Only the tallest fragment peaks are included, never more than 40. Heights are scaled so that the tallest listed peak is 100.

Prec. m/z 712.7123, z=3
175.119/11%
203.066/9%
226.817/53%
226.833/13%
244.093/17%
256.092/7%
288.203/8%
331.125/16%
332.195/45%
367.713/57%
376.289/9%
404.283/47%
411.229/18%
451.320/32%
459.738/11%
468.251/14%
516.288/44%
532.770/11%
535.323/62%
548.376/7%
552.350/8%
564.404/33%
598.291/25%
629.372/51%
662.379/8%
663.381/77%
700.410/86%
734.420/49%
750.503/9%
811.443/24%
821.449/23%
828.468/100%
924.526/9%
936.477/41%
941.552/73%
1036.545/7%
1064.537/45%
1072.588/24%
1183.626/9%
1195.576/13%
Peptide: [+304.2071]-VMQASDQMLQAINNLR 99%
Molecular formula: C83[13C]7H155N25[15N]2O28S2
Error: -0.1 ppm
Protein: Flagellar basal-body rod protein FlgG (flgG, Q6MQE0)
Measured neutral mass: 2135.115 Da
Interpreted peaks: 175.119 is y1, 288.203 is y2, 516.288 is y4, 629.372 is y5, 700.410 is y6, 828.468 is y7, 941.552 is y8, 1072.588 is y9, 404.283 is b1, 535.323 is b2, 663.381 is b3, 734.420 is b4, 821.449 is b5, 936.477 is b6, 1064.537 is b7, 1195.576 is b8, 811.443 is y7-NH3, 924.526 is y8-NH3, 1183.626 is y10-NH3, 376.289 is a1, 1036.545 is a7, 203.066 is SD internal, 244.093 is DQ internal, 331.125 is SDQ internal

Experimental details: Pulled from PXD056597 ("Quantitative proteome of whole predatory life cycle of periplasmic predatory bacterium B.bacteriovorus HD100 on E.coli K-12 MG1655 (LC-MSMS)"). Species of origin: Bdellovibrio bacteriovorus HD100. Sample details: strain: HD100 and K-12 MG1655; material: cell pellet; genotype: wild type; medium: Ca/HEPES buffer. The protease here was trypsin. Acquired on Orbitrap Fusion Lumos.